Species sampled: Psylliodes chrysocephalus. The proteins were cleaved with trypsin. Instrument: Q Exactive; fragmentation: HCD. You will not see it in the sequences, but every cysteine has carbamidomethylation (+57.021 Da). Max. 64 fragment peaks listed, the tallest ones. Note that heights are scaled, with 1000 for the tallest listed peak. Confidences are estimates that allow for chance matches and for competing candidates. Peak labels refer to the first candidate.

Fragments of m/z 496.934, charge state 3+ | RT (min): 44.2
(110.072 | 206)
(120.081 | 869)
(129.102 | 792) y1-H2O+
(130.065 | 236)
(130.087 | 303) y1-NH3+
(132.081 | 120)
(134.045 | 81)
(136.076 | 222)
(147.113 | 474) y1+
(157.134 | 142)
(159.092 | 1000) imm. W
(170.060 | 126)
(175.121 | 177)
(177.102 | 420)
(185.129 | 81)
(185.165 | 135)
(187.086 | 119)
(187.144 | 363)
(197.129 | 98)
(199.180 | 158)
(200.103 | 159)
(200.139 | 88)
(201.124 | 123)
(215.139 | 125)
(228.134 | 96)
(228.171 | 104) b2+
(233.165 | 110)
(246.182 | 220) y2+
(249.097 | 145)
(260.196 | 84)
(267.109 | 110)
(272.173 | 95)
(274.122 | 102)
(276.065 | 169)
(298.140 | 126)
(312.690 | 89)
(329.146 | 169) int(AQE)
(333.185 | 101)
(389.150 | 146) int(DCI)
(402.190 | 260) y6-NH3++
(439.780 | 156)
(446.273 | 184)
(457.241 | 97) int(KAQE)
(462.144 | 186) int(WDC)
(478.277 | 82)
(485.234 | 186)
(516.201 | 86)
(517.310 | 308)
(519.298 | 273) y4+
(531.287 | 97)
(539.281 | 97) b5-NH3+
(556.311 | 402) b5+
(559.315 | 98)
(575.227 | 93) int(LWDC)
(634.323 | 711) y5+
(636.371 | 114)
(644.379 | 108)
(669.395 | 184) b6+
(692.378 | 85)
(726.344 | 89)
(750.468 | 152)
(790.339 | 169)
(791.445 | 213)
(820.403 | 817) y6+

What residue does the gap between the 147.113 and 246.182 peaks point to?
The peaks are 99.069 apart, matching valine (V) with residue mass 99.068.

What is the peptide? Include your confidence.
VKAQELWDCIVK
Reliability: 99%
Competing matches: none